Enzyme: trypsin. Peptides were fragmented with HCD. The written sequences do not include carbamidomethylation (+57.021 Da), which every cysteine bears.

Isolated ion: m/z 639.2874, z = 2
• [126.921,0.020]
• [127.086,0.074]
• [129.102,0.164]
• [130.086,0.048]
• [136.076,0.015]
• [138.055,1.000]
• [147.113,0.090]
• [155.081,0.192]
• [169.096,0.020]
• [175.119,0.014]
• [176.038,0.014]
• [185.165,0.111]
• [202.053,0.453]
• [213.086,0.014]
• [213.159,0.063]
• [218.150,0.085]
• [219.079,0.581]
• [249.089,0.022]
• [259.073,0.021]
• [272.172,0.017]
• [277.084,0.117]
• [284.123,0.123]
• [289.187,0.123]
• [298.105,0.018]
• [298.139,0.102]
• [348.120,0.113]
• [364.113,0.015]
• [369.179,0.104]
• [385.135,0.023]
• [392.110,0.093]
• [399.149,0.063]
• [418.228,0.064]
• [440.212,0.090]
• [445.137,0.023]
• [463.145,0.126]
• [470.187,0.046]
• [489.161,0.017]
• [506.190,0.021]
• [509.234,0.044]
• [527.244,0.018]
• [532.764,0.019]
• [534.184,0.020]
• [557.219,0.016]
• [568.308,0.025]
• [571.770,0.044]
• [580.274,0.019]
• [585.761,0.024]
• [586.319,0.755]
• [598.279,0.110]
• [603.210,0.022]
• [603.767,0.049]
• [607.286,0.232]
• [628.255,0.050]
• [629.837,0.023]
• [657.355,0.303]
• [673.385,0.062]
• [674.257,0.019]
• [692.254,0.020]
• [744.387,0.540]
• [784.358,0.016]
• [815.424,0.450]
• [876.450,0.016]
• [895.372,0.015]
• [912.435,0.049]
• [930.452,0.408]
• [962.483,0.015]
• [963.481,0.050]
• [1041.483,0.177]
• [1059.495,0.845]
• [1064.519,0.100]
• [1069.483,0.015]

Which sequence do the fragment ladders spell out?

Taking the precursor at m/z 639.2874 with its charge of 2+, we get a neutral mass of 1276.560 Da.

The y series is read from the C-terminus and starts from water plus a proton (19.018):
y1 147.113: +128.095 = K
y2 218.150: +71.037 = A
y3 289.187: +71.037 = A
y4 418.228: +129.041 = E
y6 586.319: +168.091 = a gap that fits A + P (order open)
y7 657.355: +71.036 = A
y8 744.387: +87.032 = S
y9 815.424: +71.037 = A
y10 930.452: +115.028 = D
y11 1059.495: +129.043 = E
Subtract the last y ion from the whole peptide (MH+): 218.07 = a gap that fits A + M(+15.99), or M + S (order open)

With a proton (1.007) as the starting point, the b ladder from the N-terminus reads:
b2 219.079: +218.072 = a gap that fits A + M(+15.99), or M + S (order open)
b3 348.120: +129.041 = E
b4 463.145: +115.025 = D
b5 534.184: +71.039 = A
b7 692.254: +158.070 = a gap that fits A + S, or G + T (order open)

Together the steps give [gap 218.072]EDASA[gap 168.091]EAAK, with each open stretch written as its mass.

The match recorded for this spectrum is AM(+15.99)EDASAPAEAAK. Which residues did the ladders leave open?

The gap of 218.072 is AM(+15.99), calculated 218.073.
The gap of 168.091 is PA, calculated 168.090.
Peptide mass: 1276.561 Da (calculated).

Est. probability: 0.99
Peaks accounted for: 129.102 y1-H2O, 130.086 y1-NH3, 147.113 y1, 155.081 b2-CH4SO, 169.096 int. AP, 218.150 y2, 219.079 b2, 249.089 int. M(+15.99)E-CO, 259.073 int. M(+15.99)E-H2O, 277.084 int. M(+15.99)E, 284.123 b3-CH4SO, 289.187 y3, 298.139 int. PAE, 348.120 b3, 369.179 int. APAE, 392.110 int. M(+15.99)ED, 399.149 b4-CH4SO, 418.228 y4, 440.212 int. PAEAA, 445.137 b4-H2O, 463.145 b4, 470.187 b5-CH4SO, 506.190 a5, 534.184 b5, 557.219 b6-CH4SO, 568.308 y6-H2O, 571.770 y12-CH4SO++, 586.319 y6, 603.210 b6-H2O, 603.767 y12++, 607.286 p-CH4SO++, 628.255 b7-CH4SO, 657.355 y7, 692.254 b7, 744.387 y8, 815.424 y9, 912.435 y10-H2O, 930.452 y10, 1041.483 y11-H2O, 1059.495 y11